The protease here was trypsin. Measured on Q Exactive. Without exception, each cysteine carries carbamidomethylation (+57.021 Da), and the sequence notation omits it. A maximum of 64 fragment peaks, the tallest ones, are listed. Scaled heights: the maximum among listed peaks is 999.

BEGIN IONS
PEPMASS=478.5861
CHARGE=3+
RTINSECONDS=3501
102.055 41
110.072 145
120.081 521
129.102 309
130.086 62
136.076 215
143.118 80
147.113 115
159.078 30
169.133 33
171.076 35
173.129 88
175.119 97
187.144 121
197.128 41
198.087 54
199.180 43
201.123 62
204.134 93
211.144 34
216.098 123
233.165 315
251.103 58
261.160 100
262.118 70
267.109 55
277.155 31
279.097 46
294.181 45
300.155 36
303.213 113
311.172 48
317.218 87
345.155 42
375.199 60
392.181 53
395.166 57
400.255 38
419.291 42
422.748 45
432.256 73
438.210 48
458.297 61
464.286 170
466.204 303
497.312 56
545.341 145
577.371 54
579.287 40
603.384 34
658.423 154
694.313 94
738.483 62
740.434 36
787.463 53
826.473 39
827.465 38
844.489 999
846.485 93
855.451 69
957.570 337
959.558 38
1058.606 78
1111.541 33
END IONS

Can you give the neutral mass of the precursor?
Taking the proton mass 1.00728 off the m/z and then multiplying by 3 gives 1432.736 Da.

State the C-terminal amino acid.
K (lysine).

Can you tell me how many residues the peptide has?
13 residues long.

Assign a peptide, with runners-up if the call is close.
HEGAAIDYLFLGK, confident

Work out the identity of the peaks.
147.113 -> y1, 204.134 -> y2, 317.218 -> y3, 464.286 -> y4, 577.371 -> y5, 740.434 -> y6, 267.109 -> b2, 395.166 -> b4, 198.087 -> b4²⁺, 466.204 -> b5, 579.287 -> b6, 694.313 -> b7, 129.102 -> y1-H2O, 130.086 -> y1-NH3, 438.210 -> a5, 300.155 -> AID internal, 392.181 -> IDY internal, 102.055 -> imm E, 110.072 -> imm H, 120.081 -> imm F, 136.076 -> imm Y
Another precursor seems to contribute: IFNTIGEILEKR, 3+, precursor 478.28. Ions: 175.119 -> y1, 261.160 -> b2, 303.213 -> y2, 375.199 -> b3, 432.256 -> y3, 545.341 -> y4, 658.423 -> y5, 787.463 -> y6, 844.489 -> y7, 957.570 -> y8